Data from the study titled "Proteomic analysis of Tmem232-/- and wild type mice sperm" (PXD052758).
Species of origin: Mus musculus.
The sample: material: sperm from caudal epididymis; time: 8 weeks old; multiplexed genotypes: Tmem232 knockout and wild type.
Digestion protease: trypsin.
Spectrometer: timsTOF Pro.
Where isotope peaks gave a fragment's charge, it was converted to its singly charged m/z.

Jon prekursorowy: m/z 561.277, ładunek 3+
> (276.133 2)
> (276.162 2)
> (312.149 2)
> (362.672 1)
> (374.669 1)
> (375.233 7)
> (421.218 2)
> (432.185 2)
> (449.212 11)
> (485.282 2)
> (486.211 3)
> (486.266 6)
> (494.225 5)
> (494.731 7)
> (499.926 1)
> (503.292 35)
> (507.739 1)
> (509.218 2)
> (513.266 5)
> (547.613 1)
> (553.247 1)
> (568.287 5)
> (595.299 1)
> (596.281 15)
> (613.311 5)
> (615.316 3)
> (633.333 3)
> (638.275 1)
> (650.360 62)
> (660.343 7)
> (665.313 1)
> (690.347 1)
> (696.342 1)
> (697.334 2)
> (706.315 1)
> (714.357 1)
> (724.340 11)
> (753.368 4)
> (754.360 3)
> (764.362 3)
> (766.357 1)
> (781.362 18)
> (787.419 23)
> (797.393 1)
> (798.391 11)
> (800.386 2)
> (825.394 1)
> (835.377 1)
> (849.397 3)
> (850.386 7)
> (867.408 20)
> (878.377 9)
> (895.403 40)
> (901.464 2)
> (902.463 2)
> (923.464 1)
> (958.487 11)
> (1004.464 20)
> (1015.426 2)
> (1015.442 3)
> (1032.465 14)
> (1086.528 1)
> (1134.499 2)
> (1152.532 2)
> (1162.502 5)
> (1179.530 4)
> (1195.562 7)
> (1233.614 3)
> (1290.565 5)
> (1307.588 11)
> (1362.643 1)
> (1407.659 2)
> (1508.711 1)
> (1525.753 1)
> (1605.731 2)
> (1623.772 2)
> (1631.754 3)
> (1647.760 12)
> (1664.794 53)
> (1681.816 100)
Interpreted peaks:
mz,ion
276.16,y2
375.23,y3
503.29,y4
650.36,y5
787.42,y6
901.46,y7
958.49,y8
1086.53,y9
1233.61,y10
1362.64,y11
449.21,b3
596.28,b4
724.34,b5
362.67,b5++
781.36,b6
895.40,b7
1032.47,b8
1179.53,b9
1307.59,b10
754.36,b12++
485.28,y4-H2O
486.27,y4-NH3
633.33,y5-NH3
432.19,b3-NH3
878.38,b7-NH3
1015.44,b8-NH3
1162.50,b9-NH3
1290.57,b10-NH3
421.22,a3
568.29,a4
696.34,a5
753.37,a6
867.41,a7
1004.46,a8
1681.82,parent
276.13,int. FQ
902.46,y7 13C
Ranked matches: {"RYEFQGNHFQVTR": "99%"}
Modified residues: none; Elemental formula: C75H108N24O21; Matched intensity: 73%; Cleavages seen: 11 of 12; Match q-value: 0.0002; Order not shown by the fragments: R1-Y2